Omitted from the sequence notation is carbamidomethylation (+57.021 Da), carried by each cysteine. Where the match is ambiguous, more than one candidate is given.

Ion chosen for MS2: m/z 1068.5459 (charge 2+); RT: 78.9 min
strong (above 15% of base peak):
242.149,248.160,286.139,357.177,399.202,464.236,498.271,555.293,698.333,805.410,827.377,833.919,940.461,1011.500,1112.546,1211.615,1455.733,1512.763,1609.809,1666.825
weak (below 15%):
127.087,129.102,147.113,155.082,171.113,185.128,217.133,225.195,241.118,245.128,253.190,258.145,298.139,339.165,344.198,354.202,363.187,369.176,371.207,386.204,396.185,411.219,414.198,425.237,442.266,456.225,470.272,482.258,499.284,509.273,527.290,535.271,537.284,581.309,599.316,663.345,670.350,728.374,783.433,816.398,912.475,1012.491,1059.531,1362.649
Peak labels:
- GP-CO internal, 127.087
- y1-H2O, 129.102
- y1, 147.113
- GP internal, 155.082
- GL internal, 171.113
- LA internal, 185.128
- PF-CO internal, 217.133
- GLA internal, 242.149
- PF internal, 245.128
- y2, 248.160
- a3, 258.145
- b3, 286.139
- b4-H2O, 339.165
- PFV internal, 344.198
- b4, 357.177
- y3, 363.187
- PGPF internal, 399.202
- y4, 464.236
- PGPFV internal, 498.271
- b6-H2O, 509.273
- y5, 535.271
- PGPFVT internal, 599.316
- b8-H2O, 663.345
- y6, 698.333
- y13 2+, 728.374
- y15 2+, 805.410
- y7, 827.377
- y16 2+, 833.919
- y8, 940.461
- y9, 1011.500
- precursor-H2O 2+, 1059.531
- y10, 1112.546
- y11, 1211.615
- y13, 1455.733
- y14, 1512.763
- y15, 1609.809
- y16, 1666.825
Shortlist:
* DGLALGPGPFVTALEYATDTK	almost certain, 99%
Mods: none | Protein match: Haloacid dehalogenase-like hydrolase domain-containing protein 2 (HDHD2, Q9H0R4) | Position in protein: 153-173 | Organism: Homo sapiens | Residues the ladder does not order: D1-L3, P9-F10

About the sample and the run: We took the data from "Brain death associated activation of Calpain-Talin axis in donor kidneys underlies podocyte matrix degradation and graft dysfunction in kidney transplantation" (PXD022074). Material from Homo sapiens was analysed. Experimental condition: run type: fraction series; material: kidney cortex biopsy, pooled; fraction: gel slice 17. enzyme=trypsin. Source instrument: Q Exactive HF.